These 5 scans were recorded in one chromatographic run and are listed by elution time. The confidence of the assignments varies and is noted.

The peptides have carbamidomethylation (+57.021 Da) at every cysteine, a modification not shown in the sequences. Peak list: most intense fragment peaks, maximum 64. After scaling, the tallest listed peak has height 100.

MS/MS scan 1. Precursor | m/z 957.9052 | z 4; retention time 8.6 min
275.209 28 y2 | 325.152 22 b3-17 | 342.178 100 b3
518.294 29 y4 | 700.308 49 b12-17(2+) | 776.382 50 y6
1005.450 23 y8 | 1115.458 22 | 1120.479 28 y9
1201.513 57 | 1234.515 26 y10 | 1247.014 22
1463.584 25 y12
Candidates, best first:
  NNLQSEHVHNENYVNHASYDNDNDNDEENEKK (90%)
Modified residues: none | Formula: C155H226N50O65 | Error: +0.0 ppm | Matched intensity: 79% | Residues the ladder does not order: N1-L3, Q4-D20, N21-D22, N25-D26, N29-E30

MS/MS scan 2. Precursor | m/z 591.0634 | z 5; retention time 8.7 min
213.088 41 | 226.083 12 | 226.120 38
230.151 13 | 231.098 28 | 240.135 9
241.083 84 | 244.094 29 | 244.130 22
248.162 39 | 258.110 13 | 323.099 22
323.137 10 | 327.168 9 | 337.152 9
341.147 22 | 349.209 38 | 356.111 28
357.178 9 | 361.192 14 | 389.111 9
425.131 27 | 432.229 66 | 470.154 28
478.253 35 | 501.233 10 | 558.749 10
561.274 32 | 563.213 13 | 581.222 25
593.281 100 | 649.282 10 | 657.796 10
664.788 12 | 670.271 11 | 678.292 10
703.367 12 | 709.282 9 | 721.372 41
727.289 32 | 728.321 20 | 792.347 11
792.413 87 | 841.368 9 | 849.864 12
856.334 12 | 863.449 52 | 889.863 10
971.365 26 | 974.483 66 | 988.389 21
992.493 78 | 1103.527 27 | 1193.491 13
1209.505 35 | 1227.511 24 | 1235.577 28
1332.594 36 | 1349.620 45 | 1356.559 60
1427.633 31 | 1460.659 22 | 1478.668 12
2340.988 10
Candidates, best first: not identified

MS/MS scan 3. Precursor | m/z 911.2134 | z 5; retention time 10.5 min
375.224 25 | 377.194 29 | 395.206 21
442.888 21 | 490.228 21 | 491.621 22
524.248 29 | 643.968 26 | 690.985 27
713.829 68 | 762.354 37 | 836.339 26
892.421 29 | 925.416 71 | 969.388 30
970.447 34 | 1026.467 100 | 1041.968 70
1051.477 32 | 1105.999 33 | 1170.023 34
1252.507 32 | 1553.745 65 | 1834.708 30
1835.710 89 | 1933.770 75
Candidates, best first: unidentified

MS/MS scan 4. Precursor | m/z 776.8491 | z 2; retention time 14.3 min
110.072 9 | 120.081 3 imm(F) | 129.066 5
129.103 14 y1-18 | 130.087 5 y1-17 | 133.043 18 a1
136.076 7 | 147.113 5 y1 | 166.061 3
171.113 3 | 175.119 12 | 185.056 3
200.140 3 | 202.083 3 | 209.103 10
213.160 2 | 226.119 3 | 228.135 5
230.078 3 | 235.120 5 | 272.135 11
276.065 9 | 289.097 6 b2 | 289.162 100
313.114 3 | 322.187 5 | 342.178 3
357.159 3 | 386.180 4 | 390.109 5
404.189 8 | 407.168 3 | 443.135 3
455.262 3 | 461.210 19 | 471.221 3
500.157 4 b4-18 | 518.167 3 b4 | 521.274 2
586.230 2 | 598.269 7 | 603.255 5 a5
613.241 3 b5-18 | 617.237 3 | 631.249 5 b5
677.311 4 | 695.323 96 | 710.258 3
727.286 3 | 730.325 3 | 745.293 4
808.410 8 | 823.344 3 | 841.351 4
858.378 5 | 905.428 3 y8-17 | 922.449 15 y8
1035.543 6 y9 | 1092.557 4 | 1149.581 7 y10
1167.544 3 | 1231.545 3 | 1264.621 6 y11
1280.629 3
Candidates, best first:
  CQDNLLSEQFNGK (65%)

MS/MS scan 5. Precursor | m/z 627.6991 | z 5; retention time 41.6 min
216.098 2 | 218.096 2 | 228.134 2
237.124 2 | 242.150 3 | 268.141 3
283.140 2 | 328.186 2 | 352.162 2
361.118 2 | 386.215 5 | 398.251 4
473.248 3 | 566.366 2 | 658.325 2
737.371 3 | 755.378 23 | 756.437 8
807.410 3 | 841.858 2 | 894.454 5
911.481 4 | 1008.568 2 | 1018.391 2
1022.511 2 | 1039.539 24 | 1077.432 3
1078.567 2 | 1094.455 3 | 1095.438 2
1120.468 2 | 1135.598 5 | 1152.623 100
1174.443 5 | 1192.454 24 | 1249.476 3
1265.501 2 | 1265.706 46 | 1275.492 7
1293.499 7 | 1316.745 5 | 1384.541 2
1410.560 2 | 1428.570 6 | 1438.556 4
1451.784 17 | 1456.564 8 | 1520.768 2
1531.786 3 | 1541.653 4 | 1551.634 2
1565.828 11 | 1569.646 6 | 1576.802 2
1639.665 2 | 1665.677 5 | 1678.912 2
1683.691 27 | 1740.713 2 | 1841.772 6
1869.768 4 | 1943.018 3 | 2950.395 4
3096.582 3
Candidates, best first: unknown

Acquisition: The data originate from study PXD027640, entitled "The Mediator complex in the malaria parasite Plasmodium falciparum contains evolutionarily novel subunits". The sample comes from Plasmodium falciparum 3D7. Sample conditions: strain: 3D7; genotype: PfMed31 HA-tagged; treatment: bait: PfMed31-HA. The proteins had been digested by trypsin. Instrument used: Q Exactive.